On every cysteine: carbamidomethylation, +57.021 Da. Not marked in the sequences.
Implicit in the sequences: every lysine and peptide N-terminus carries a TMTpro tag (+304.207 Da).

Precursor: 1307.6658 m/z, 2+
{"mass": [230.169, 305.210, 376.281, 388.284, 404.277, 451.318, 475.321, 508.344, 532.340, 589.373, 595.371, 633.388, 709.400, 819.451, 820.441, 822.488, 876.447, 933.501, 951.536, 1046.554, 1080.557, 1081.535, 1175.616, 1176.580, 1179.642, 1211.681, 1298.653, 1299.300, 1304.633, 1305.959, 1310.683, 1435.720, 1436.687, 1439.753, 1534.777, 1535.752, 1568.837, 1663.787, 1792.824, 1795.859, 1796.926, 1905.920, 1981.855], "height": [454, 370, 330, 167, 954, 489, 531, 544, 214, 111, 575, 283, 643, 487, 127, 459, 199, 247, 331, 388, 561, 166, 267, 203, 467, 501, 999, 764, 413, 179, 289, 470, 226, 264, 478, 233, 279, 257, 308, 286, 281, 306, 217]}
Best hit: VAGTGEGGLEEMVEELNSGK - 99%
Modified residues: only the fixed ones; Matched intensity: 59%; Residues the ladder does not order: G5-E6, L9-E10
Ions assigned: 451.32 -> y1; 508.34 -> y2; 595.37 -> y3; 822.49 -> y5; 951.54 -> y6; 1179.64 -> y8; 1310.68 -> y9; 1439.75 -> y10; 404.28 -> b1; 475.32 -> b2; 532.34 -> b3; 633.39 -> b4; 819.45 -> b6; 933.50 -> b8; 1175.62 -> b10; 1435.72 -> b12; 1534.78 -> b13; 1663.79 -> b14; 1792.82 -> b15; 1905.92 -> b16; 376.28 -> a1; 1298.65 -> precursor-H2O^2

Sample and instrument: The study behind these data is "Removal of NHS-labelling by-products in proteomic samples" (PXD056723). The study's record names Homo sapiens and Bos taurus. Conditions of this sample: strain: Expi293; material: cell line tryptic peptides; treatment: Tris quench. Proteolysis was carried out with trypsin. The peptide ions were fragmented by HCD; the mass spectrometer was Orbitrap Ascend.